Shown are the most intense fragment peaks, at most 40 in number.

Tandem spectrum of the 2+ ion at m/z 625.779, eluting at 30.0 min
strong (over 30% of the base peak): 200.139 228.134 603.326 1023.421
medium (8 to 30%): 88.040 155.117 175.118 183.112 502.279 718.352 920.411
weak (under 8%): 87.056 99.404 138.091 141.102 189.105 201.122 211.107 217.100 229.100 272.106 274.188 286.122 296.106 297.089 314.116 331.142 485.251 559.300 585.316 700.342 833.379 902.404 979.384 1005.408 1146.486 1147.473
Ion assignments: y1 (175.118); y2 (274.188); y4 (502.279); y5 (603.326); y6 (718.352); y7 (833.379); y8 (920.411); y9 (1023.421); b2 (228.134); b3 (331.142); y4-NH3 (485.251); y5-H2O (585.316); y6-H2O (700.342); y8-H2O (902.404); y9-H2O (1005.408); b2-NH3 (211.107); b3-NH3 (314.116); a1 (87.056); a2 (200.139); LC-CO internal (189.105); LC internal (217.100); PM internal (229.100); immonium D (88.040)
Peptide candidates: {"NLCSDDTPMVR": 0.99}
Modified residues: none
Monoisotopic mass: 1249.5431 Da
Intensity explained: 85%
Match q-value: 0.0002
Stretches of unproven order: N1-L2, P8-M9

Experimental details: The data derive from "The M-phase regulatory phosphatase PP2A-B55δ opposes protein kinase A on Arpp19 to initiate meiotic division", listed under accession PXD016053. The sample comes from Xenopus laevis. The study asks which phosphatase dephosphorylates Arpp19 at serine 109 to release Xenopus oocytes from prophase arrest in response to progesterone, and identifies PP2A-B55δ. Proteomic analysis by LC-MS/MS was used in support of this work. Enzymatic digestion was performed using trypsin. The data come from Q Exactive Plus.